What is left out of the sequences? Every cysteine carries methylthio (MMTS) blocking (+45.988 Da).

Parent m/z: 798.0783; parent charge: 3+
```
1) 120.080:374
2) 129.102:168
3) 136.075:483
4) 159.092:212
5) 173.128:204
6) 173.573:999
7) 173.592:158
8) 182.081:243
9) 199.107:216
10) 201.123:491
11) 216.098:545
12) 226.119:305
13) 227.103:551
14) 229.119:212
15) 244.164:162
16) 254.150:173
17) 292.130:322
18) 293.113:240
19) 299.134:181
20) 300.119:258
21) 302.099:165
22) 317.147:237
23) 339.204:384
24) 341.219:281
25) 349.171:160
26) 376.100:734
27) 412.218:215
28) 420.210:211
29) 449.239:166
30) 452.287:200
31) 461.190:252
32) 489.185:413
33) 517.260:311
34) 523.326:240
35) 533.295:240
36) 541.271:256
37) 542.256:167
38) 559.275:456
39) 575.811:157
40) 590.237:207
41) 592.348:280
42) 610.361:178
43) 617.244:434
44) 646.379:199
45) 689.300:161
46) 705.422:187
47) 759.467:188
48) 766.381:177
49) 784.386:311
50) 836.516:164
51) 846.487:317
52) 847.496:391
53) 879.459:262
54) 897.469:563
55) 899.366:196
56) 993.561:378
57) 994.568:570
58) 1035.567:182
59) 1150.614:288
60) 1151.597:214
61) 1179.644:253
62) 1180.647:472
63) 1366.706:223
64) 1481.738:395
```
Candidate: SQTLEPQILASILVTPECLQY
Match confidence: high
Modified residues: only the fixed ones | Chemical formula: C106H174N24O34S2 | Monoisotopic mass: 2391.2066 Da | Precursor mass error: +2.7 ppm | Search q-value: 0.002 | Protein: Secretoglobin family 2B member 24 (Scgb2b24, Q7M747) | Protein positions: 73-93 | Species: Mus musculus | Precursor neutral mass: 2391.213 Da | Order not shown by the fragments: S1-Q2, L4-E5, P6-Q7, L9-V14, T15-Q20
Fragment annotation:
136.075	Imm-Y
182.081	y1
216.098	b2
292.130	y2-H2O
293.113	y2-NH3
299.134	b3-H2O
300.119	b3-NH3
317.147	b3
339.204	int. PQI
376.100	int. PEC
412.218	b4-H2O
452.287	int. PQIL
489.185	int. PECL
523.326	int. PQILA
559.275	b5
610.361	int. PQILAS
617.244	int. PECLQ
766.381	b7-H2O
784.386	b7
879.459	b8-H2O
897.469	b8
899.366	y7
1150.614	b11-H2O
1151.597	b11-NH3

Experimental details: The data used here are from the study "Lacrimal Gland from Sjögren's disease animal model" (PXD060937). Species of origin: Mus musculus. Sample details: material: lacrimal gland; strain: BALB/c; health: healthy control; time: 38 weeks of age; extract: urea lysate, S-Trap tryptic digest. Peptides were generated by digestion with trypsin. Recorded with HCD fragmentation (instrument: Orbitrap Fusion ETD).